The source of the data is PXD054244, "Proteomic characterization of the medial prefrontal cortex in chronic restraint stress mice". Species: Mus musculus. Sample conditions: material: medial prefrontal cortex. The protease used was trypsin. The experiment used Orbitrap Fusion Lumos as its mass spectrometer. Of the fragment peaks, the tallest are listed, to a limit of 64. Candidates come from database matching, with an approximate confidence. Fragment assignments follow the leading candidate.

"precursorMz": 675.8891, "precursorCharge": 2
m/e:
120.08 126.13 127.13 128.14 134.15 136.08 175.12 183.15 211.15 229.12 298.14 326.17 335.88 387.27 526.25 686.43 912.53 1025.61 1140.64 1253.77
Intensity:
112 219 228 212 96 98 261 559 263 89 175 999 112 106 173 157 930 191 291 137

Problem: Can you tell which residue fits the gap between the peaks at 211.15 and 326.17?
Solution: A difference of 115.02 is observed; it matches aspartate (D), residue mass 115.03.

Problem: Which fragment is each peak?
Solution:
* 175.12 = y1 +R
* 387.27 = y3 +VI
* 686.43 = y6 +AVE
* 912.53 = y8 +PE
* 1025.61 = y9 +L
* 1140.64 = y10 +D
* 211.15 = b2 +PL
* 326.17 = b3 +D
* 183.15 = a2
* 229.12 = int(LD)
* 298.14 = int(PEA)
* 526.25 = int(PEAVE)

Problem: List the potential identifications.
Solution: PLDLPEAVEVIR
Match probability: 0.99

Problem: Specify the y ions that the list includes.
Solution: y1, y3, y6, y8, y9 and y10.

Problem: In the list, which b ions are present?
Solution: b2 and b3.

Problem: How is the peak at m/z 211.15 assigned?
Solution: m/z: 211.15 | Ion: b2 | Description: the first 2 residues (PL), charge 1+